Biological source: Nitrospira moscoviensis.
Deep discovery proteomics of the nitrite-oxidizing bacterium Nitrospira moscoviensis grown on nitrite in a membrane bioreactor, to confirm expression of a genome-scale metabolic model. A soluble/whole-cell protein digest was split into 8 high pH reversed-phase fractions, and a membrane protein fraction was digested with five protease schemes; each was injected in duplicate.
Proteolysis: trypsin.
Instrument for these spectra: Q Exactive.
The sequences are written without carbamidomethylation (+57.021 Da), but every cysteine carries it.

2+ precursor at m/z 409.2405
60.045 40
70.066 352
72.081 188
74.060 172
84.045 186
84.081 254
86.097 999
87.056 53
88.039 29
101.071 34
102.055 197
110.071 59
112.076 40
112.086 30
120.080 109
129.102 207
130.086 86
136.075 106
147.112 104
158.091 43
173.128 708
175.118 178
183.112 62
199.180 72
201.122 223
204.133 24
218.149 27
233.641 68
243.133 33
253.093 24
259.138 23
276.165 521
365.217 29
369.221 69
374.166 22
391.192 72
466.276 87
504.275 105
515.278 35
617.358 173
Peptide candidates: {"SLLLDTR": "secure"}
Share of listed intensity explained: 58%
Protein: Chromosome partition protein Smc (smc, A0A0K2G869)
Residues: 137-143
Species: Nitrospira moscoviensis
Neutral mass: 816.466 Da
Residues whose order the peaks leave open: S1-L2
Ions assigned:
60.045 40 a1
70.066 352 unknown
72.081 188 unknown
74.060 172 immonium T
84.045 186 unknown
84.081 254 unknown
86.097 999 immonium L/I
87.056 53 unknown
88.039 29 immonium D
101.071 34 unknown
102.055 197 unknown
110.071 59 unknown
112.076 40 unknown
112.086 30 immonium R-17
120.080 109 unknown
129.102 207 unknown
130.086 86 unknown
136.075 106 unknown
147.112 104 unknown
158.091 43 y1-17
173.128 708 a2
175.118 178 y1
183.112 62 b2-18
199.180 72 unknown
201.122 223 b2
204.133 24 unknown
218.149 27 unknown
233.641 68 unknown
243.133 33 unknown
253.093 24 unknown
259.138 23 y2-17
276.165 521 y2
365.217 29 unknown
369.221 69 unknown
374.166 22 y3-17
391.192 72 y3
466.276 87 unknown
504.275 105 y4
515.278 35 unknown
617.358 173 y5